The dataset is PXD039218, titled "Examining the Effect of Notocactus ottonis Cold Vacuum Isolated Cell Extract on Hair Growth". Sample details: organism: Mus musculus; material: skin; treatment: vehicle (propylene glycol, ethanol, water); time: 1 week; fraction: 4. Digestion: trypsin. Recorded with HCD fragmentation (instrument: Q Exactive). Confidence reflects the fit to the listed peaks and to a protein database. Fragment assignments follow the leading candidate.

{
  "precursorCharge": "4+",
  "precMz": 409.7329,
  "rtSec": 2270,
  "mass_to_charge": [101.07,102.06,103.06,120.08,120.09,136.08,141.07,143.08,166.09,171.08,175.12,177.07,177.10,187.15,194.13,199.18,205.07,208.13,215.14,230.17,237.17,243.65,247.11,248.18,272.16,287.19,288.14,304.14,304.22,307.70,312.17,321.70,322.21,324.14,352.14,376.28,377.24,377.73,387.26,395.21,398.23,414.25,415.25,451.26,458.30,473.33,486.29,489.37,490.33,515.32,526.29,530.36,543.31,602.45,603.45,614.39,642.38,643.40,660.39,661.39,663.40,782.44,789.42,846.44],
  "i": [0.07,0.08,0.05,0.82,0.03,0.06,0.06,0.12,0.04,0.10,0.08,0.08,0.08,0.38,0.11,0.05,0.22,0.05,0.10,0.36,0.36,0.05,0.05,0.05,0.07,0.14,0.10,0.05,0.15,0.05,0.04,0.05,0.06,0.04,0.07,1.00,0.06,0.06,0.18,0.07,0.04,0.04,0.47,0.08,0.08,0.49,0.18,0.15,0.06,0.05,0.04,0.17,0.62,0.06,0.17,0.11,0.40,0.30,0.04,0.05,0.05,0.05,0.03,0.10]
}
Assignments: 101.07 (imm. Q), 230.17 (tag ion), 287.19 (b1), 376.28 (y1), 387.26 (a2), 398.23 (b2-NH3), 415.25 (b2), 490.33 (y2), 515.32 (a3), 526.29 (b3-NH3), 543.31 (b3)
ID: [TMT6plex]-GQQLVM[Oxidation]M[Oxidation]PNK[TMT6plex]
Conf.: 75%
Other candidates: [TMT6plex]-GQQVLM[Oxidation]M[Oxidation]PNK[TMT6plex] (prob. 15%)